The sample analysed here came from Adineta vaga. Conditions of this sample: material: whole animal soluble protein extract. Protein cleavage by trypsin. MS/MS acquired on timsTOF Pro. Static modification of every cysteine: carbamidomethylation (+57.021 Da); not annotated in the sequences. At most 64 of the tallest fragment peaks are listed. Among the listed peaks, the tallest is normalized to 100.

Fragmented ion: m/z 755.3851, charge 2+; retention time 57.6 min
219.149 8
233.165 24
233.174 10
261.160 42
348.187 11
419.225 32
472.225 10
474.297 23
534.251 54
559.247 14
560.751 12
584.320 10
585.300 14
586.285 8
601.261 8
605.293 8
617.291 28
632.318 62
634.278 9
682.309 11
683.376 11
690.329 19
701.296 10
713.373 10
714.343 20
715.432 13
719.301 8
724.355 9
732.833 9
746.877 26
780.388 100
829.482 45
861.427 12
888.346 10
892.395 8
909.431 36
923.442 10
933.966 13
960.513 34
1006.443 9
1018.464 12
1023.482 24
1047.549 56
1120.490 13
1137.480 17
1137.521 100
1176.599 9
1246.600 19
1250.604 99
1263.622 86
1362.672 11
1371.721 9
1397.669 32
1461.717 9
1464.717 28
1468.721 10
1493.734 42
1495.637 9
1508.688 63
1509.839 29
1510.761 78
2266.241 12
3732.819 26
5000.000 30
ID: FISEGM[Oxidation]NQLDIVK
Probability correct: 0.99
Also possible: nothing close
Chemical formula: C66H108N16O22S | Monoisotopic mass: 1508.7545 Da | Share of listed intensity explained: 19% | Bond coverage: 7 of 12
Fragment ions: y4+ = 474.30 | y6+ = 715.43 | y7+ = 829.48 | y12+ = 1362.67 | b2+ = 261.16 | b3+ = 348.19 | b5+ = 534.25 | b6-CH4SO+ = 617.29 | b9-H2O+ = 1018.46 | b11-H2O+ = 1246.60 | a2+ = 233.17 | precursor-NH3++ = 746.88